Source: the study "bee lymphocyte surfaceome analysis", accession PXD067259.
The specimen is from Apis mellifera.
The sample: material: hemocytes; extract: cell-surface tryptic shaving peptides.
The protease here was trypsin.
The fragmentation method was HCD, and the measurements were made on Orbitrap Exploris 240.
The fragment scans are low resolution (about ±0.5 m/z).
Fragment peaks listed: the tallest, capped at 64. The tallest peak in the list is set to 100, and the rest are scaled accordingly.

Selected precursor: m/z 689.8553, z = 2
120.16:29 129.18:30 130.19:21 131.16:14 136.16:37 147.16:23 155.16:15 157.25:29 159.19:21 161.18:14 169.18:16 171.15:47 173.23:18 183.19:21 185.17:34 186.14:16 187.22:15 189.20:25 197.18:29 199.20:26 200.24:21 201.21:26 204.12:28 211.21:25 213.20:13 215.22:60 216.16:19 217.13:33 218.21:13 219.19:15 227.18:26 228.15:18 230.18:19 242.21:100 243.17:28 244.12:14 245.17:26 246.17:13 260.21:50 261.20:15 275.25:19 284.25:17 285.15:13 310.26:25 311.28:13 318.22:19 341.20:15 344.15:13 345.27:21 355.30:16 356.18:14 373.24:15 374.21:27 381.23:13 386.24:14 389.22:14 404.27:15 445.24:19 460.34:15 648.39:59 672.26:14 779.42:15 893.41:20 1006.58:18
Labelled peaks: 242.21 b(3)-18; 648.39 y(6); 260.21 b(3); 171.15 b(2)-18; 129.18 y(1)-18; 120.16 immonium F; 204.12 y(2); 189.20 b(2); 147.16 y(1); 345.27 a(4); 893.41 y(8); 275.25 y(3); 1006.58 y(9); 355.30 b(4)-18; 779.42 y(7); 373.24 b(4); 404.27 y(4); 161.18 a(2); 386.24 y(4)-18
First choice: TSAILNMPFEAGK [0.99]
Modifications: none
Calculated mass: 1377.6962 Da
Precursor error: -0.1 ppm
Explained intensity: 37%
Bond coverage: 10 of 12
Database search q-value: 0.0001
From protein: Sortilin-related receptor (408987, A0A7M7H280)
Residues: 1639-1651